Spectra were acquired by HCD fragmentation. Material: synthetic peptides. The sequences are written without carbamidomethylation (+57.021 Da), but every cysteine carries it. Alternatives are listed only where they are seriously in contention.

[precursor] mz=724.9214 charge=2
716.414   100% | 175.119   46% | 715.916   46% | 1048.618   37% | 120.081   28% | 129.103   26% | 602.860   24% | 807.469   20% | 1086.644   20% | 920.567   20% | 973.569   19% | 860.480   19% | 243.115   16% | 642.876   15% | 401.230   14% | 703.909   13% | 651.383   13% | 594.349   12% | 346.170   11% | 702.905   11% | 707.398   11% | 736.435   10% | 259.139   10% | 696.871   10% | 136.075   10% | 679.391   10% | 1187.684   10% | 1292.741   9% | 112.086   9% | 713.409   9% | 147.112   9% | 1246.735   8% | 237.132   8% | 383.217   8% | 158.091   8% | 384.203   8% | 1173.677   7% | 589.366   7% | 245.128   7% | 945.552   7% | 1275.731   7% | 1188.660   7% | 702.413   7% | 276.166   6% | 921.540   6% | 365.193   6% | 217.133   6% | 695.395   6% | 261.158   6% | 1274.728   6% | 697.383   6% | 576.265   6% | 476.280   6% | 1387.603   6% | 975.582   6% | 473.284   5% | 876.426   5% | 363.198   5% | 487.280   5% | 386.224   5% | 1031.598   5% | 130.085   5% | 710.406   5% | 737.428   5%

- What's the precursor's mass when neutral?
  1447.828 Da [(m/z − 1.00728) × 2].

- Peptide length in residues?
  12 residues long.

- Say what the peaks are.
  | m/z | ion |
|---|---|
| 175.119 | y(1) |
| 276.166 | y(2) |
| 363.198 | y(3) |
| 476.280 | y(4) |
| 589.366 | y(5) |
| 736.435 | y(6) |
| 807.469 | y(7) |
| 920.567 | y(8) |
| 1048.618 | y(9) |
| 602.860 | y(10)^2 |
| 651.383 | y(11)^2 |
| 245.128 | b(2) |
| 401.230 | b(3) |
| 713.409 | b(6) |
| 860.480 | b(7) |
| 973.569 | b(8) |
| 487.280 | b(8)^2 |
| 1086.644 | b(9) |
| 1173.677 | b(10) |
| 1274.728 | b(11) |
| 158.091 | y(1)-NH3 |
| 259.139 | y(2)-NH3 |
| 346.170 | y(3)-NH3 |
| 1031.598 | y(9)-NH3 |
| 1187.684 | y(10)-NH3 |
| 594.349 | y(10)-NH3^2 |
| 642.876 | y(11)-NH3^2 |
| 383.217 | b(3)-H2O |
| 384.203 | b(3)-NH3 |
| 695.395 | b(6)-H2O |
| 217.133 | a(2) |
| 1246.735 | a(11) |
| 715.916 | prec-H2O^2 |
| 716.414 | prec-NH3^2 |
| 261.158 | internal-FL |
| 112.086 | Imm-R-NH3 |
| 120.081 | Imm-F |
| 1275.731 | b(11) isotope |

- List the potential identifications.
  FPRQLAFLLSTR
Conf.: very strong, 99%

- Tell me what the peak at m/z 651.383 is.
  m/z 651.383: y(11)^2, the last 11 residues (PRQLAFLLSTR), charge 2+.

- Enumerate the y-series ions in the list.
  y1, y2, y3, y4, y5, y6, y7, y8, y9, y10 and y11.

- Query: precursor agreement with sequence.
  m/z (calc) = 724.9223; error = -1.2 ppm.